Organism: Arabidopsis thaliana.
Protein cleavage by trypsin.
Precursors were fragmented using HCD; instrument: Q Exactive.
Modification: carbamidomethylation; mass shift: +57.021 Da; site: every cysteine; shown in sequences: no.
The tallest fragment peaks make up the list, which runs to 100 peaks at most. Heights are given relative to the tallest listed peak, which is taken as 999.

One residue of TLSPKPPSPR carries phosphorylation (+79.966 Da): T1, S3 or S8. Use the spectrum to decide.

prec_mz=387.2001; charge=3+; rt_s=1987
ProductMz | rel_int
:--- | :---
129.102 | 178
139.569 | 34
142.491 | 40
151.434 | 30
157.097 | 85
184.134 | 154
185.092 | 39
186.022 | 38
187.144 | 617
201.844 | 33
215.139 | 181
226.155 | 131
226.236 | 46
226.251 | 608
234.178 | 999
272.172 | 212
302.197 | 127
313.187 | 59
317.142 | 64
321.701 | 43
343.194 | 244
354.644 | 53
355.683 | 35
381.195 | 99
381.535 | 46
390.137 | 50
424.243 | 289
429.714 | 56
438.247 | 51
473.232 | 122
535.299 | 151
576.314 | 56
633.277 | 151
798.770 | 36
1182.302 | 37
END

The modification resides on S8; written in full, TLSPKPPS(+79.97)PR. y5++ at 317.142, y7++ at 429.714 and y5+ at 633.277 can be explained by S8 but not by S3. ion(s): b2+ at 215.139, y8++ at 473.232 and y5+ at 633.277 | fits: S8 | does not fit: T1.

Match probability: 99%
Interpreted peaks: a2+ 187.144, b2+ 215.139, y2+ 272.172, internal SPK 313.187, y5++ 317.142, y8-H3PO4++ 424.243, y7++ 429.714, y4-H3PO4+ 438.247, y8++ 473.232, y5-H3PO4+ 535.299, y5+ 633.277